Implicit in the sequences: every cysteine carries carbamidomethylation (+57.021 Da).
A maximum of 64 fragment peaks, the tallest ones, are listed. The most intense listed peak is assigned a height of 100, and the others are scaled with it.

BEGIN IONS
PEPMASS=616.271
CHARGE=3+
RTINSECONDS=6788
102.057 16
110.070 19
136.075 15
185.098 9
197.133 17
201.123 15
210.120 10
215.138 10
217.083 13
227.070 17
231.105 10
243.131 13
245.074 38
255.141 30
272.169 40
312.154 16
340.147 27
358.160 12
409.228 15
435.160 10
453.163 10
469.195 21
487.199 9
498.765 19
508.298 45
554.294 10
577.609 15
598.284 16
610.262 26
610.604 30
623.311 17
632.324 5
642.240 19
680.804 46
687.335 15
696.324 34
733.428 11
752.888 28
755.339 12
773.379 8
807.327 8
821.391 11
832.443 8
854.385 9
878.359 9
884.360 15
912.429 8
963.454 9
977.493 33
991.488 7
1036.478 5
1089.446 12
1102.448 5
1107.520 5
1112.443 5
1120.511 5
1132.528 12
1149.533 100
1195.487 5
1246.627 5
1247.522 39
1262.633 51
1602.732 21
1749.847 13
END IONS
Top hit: EDLEIGDES(+79.97)RDVHPR, probability 99%
Modifications: phosphorylation on S9 | Backbone bonds with an ion: 7 of 14 | Neutral mass: 1845.791 Da | Residues whose order the peaks leave open: E1-D2, G6-D11, P14-R15
Annotated peaks: 110.070 immonium H | 217.083 a2 | 227.070 b2-H2O | 245.074 b2 | 255.141 y2-NH3 | 272.169 y2 | 340.147 b3-H2O | 358.160 b3 | 409.228 y3 | 469.195 b4-H2O | 487.199 b4 | 508.298 y4 | 610.262 precursor-H2O+++ | 610.604 precursor-NH3+++ | 680.804 y11++ | 696.324 y12-H3PO4++ | 752.888 y13-H3PO4++ | 977.493 y8-H3PO4 | 1149.533 y10-H3PO4 | 1247.522 y10 | 1262.633 y11-H3PO4 | 1602.732 y13

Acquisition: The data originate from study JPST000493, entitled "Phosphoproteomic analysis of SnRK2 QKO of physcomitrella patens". Sample details: organism: Physcomitrella patens. The digesting enzyme was trypsin. Mass spectrometer used: TripleTOF 5600.